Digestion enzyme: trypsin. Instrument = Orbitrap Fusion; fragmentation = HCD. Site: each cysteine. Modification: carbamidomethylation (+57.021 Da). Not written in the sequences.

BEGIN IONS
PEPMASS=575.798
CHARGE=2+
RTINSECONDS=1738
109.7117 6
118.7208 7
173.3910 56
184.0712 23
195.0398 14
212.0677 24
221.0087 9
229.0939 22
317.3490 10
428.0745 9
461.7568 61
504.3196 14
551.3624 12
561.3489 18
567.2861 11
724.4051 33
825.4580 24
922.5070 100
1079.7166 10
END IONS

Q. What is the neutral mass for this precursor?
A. The value is 1149.581 Da, the product of (m/z − 1.00728) and 2.

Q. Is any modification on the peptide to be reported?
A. None to report.

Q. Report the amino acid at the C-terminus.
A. K (lysine).

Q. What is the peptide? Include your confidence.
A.
1) NNPTYGPLFK | confident

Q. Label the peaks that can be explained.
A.
y8: 922.5070
y8 2+: 461.7568
y6: 724.4051
y7: 825.4580
b2-NH3: 212.0677
b2: 229.0939
y4: 504.3196
precursor-NH3 2+: 567.2861

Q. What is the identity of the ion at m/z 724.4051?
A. That's y6 at m/z 724.4051, in other words the last 6 residues (YGPLFK), charge 1+.